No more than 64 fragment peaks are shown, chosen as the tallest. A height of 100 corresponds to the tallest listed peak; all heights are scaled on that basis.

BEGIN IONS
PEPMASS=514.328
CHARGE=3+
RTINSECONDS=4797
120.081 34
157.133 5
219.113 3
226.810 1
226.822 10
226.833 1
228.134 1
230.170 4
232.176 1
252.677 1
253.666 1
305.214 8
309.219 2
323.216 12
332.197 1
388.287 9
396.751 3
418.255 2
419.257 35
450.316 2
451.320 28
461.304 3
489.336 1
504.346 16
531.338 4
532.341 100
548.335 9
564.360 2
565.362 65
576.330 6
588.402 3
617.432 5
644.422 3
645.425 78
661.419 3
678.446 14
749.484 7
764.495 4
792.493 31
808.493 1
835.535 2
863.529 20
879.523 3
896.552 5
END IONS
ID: [TMTpro]-NIIFAINK[TMTpro]
Chance of being right: 99%
Not ruled out: none close
Modified residues: a TMTpro tag on the N-terminus and a TMTpro tag on K8
Monoisotopic mass: 1539.9634 Da
Order taken from the database: none
Fragment annotation: 532.341 b2 | 645.425 b3 | 565.362 y2 | 419.257 b1 | 120.081 F immonium | 792.493 b4 | 451.320 y1 | 863.529 b5 | 504.346 a2 | 678.446 y3 | 548.335 y2-NH3 | 305.214 whole tag | 749.484 y4 | 896.552 y5 | 617.432 a3 | 764.495 a4 | 219.113 internal FA | 879.523 y5-NH3 | 661.419 y3-NH3 | 835.535 a5 | 332.197 internal IFA | 228.134 internal IN

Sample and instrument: Protein cleavage by trypsin. Recorded on Orbitrap Fusion Lumos.